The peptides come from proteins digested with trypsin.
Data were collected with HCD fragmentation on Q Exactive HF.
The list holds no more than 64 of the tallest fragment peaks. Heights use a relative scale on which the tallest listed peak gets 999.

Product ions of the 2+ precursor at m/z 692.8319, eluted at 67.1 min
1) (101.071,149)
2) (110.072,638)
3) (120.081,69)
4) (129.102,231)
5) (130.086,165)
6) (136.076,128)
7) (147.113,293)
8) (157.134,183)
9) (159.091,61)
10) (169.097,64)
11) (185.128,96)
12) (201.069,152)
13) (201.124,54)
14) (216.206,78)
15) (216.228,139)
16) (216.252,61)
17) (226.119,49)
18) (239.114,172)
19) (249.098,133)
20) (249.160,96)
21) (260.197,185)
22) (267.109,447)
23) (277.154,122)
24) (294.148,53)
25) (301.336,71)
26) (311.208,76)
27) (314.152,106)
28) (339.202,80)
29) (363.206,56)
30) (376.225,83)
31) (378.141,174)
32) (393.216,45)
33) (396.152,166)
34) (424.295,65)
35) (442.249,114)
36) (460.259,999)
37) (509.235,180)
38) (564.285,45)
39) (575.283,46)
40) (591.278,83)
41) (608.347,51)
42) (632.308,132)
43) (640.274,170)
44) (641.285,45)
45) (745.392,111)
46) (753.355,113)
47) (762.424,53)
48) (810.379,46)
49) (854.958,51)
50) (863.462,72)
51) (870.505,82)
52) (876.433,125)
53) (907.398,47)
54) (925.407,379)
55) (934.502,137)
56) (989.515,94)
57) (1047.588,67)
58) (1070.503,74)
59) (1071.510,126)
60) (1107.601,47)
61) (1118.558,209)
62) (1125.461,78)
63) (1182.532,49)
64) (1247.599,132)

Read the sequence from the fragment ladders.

Precursor at m/z 692.8319 and 2+, hence neutral mass 1383.649 Da.

Stepping through the y ions from the C-terminus, beginning from water plus a proton (19.018):
y1 147.113: +128.095 = K
y2 260.197: +113.084 = L/I
y3 363.206: +103.009 = C
y4 460.259: +97.053 = P
y5 575.283: +115.024 = D
y6 632.308: +57.025 = G
y7 745.392: +113.084 = L/I
y8 876.433: +131.041 = M
y9 989.515: +113.082 = L/I
y10 1118.558: +129.043 = E
y11 1247.599: +129.041 = E
How far from the last y ion to MH+? 137.06 = H

b series (read from the N-terminus; start 1.007, a proton):
b2 267.109: +266.102 = a gap that fits E + H (order open)
b3 396.152: +129.043 = E
b4 509.235: +113.083 = L/I
b5 640.274: +131.039 = M
b6 753.355: +113.081 = L/I
b7 810.379: +57.024 = G
b8 925.407: +115.028 = D
b10 1125.461: +200.054 = a gap that fits C + P (order open)
Interval from the last b ion to the full peptide (MH+ less H2O): 241.18 = a gap that fits K + L/I (order open)

The peptide assignment is HEELMLGDPCLK, for which the calculated mass is 1383.653 Da. Caveat: nothing in these steps tells L from I.

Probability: 99%
Fragment assignments: 110.072 -> immonium H | 129.102 -> y1-H2O | 130.086 -> y1-NH3 | 147.113 -> y1 | 201.069 -> internal-PC | 239.114 -> a2 | 249.098 -> b2-H2O | 260.197 -> y2 | 267.109 -> b2 | 314.152 -> internal-PCL | 363.206 -> y3 | 378.141 -> b3-H2O | 396.152 -> b3 | 442.249 -> y4-H2O | 460.259 -> y4 | 509.235 -> b4 | 575.283 -> y5 | 632.308 -> y6 | 640.274 -> b5 | 745.392 -> y7 | 753.355 -> b6 | 810.379 -> b7 | 876.433 -> y8 | 907.398 -> b8-H2O | 925.407 -> b8 | 989.515 -> y9 | 1118.558 -> y10 | 1125.461 -> b10 | 1247.599 -> y11
Probable second peptide in the scan: LGPALATGNVVVM(+15.99)K, charge 2, m/z 693.39; its peaks: 294.148 -> y2 | 339.202 -> b4 | 393.216 -> y3 | 863.462 -> y8 | 934.502 -> y9 | 1047.588 -> y10